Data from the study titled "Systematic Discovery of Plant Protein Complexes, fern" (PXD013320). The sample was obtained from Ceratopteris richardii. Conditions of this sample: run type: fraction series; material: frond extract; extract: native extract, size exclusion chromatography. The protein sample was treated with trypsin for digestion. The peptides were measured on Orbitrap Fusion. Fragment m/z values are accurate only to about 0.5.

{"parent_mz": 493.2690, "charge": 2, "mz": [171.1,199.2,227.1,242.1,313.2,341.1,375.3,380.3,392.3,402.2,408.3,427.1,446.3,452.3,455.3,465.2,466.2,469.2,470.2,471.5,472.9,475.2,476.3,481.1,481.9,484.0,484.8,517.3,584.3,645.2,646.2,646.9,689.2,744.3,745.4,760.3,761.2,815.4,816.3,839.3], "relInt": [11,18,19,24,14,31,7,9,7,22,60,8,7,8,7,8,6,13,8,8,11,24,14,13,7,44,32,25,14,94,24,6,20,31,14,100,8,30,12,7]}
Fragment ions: 402.2: y4, 517.3: y5 +D, 645.2: y6 +Q, 744.3: y7 +V, 815.4: y8 +A, 408.3: y8^2, 465.2: y9^2 +L, 171.1: b2 +GL, 242.1: b3 +A, 341.1: b4 +V, 469.2: b5 +Q, 584.3: b6 +D, 839.3: b9 +PSA, 452.3: b5-NH3, 313.2: a4, 484.0: precursor-H2O^2, 646.2: y6 13C, 745.4: y7 13C, 816.3: y8 13C
ID: GLAVQDPSAK
Estimated confidence: firm
Precursor mass error: -0.6 ppm
Matched intensity: 59%
Cleavages seen: 7 of 9
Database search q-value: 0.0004
Measured neutral mass: 984.523 Da
Residues whose order the peaks leave open: P7-A9